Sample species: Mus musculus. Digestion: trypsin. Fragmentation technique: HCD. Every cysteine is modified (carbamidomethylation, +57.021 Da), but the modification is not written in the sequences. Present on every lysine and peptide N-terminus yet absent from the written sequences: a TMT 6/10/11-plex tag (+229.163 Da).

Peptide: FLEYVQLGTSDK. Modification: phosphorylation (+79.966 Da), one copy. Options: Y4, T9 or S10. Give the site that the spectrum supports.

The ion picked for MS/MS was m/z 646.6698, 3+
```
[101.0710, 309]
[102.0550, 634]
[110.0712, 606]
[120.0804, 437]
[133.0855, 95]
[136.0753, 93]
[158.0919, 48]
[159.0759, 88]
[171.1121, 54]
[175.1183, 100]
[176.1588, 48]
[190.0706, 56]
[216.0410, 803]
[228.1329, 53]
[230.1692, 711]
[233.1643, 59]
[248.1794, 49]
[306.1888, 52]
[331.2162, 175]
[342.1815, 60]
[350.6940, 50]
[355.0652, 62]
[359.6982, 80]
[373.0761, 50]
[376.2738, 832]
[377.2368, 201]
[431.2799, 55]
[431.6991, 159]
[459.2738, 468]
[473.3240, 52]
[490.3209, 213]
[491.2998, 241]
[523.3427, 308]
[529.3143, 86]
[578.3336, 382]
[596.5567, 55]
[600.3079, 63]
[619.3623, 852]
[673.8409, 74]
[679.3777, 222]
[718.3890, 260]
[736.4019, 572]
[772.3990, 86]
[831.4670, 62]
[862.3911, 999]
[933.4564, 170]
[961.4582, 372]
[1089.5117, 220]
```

ion(s): y(5) at 736.4019, b(4) at 862.3911 and b(5) at 961.4582 | fits: Y4 | does not fit: T9. The ions y(3) at 578.3336, y(5) at 736.4019 and b(4) at 862.3911 fit Y4 and not S10. The position is Y4, as in FLEY[Phospho]VQLGTSDK.

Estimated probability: 99%
Peaks accounted for: 376.2738: y(1); 491.2998: y(2); 578.3336: y(3); 679.3777: y(4); 736.4019: y(5); 377.2368: b(1); 490.3209: b(2); 619.3623: b(3); 862.3911: b(4); 961.4582: b(5); 1089.5117: b(6); 718.3890: y(5)-H2O; 359.6982: y(5)-H2O++; 831.4670: y(6)-H2O; 159.0759: internal GT; 171.1121: internal LG; 228.1329: internal VQ; 355.0652: internal EY[Phospho]-H2O; 373.0761: internal EY[Phospho]; 101.0710: Imm-Q; 102.0550: Imm-E; 120.0804: Imm-F; 136.0753: Imm-Y; 216.0410: Imm-Y(ph); 230.1692: intact tag